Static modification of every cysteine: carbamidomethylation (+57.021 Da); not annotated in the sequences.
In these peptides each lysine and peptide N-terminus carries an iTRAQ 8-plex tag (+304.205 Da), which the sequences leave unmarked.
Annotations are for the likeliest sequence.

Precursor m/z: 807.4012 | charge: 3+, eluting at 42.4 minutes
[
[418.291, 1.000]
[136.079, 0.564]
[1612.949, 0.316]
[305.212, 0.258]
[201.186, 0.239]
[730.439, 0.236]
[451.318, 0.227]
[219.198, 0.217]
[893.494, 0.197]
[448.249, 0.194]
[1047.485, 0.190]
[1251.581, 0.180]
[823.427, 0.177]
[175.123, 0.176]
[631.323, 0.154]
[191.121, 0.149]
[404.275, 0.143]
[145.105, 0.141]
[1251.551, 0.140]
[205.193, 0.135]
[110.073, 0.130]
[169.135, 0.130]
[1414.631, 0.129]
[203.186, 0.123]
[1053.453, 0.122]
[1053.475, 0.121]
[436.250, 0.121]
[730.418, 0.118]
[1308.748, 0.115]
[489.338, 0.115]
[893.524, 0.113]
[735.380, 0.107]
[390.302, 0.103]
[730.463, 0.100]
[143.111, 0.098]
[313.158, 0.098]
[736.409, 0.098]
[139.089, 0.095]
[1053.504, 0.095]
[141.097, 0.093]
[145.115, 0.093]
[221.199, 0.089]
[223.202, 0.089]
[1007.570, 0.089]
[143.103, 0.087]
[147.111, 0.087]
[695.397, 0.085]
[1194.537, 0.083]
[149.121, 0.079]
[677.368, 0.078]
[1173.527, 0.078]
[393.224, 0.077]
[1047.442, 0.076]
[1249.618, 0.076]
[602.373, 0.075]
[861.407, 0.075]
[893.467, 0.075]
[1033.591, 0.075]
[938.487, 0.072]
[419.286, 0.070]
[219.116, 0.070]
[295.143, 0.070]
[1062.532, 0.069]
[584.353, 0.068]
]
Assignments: 393.22 = y3 +AFR; 631.32 = y5 +HT; 861.41 = y7 +TE; 1047.49 = y9 +GE; 1194.54 = y10 +F; 1251.58 = y11 +G; 1414.63 = y12 +Y; 418.29 = b1 +L; 602.37 = b3 +PS; 730.44 = b4 +Q; 893.49 = b5 +Y; 390.30 = a1; 110.07 = immonium H; 136.08 = immonium Y; 305.21 = whole tag
Best match: LPSQYLYGFGETEHTAFR
Probability correct: 99%
PTMs: only the fixed ones; Formula: C105[13C]7H162N27[15N]O32; Share of listed intensity explained: 38%

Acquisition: The sample originates from Felis catus. Recorded for this sample: time: 7 days post-infection. Digestion enzyme: trypsin. Instrument for these spectra: TripleTOF 5600.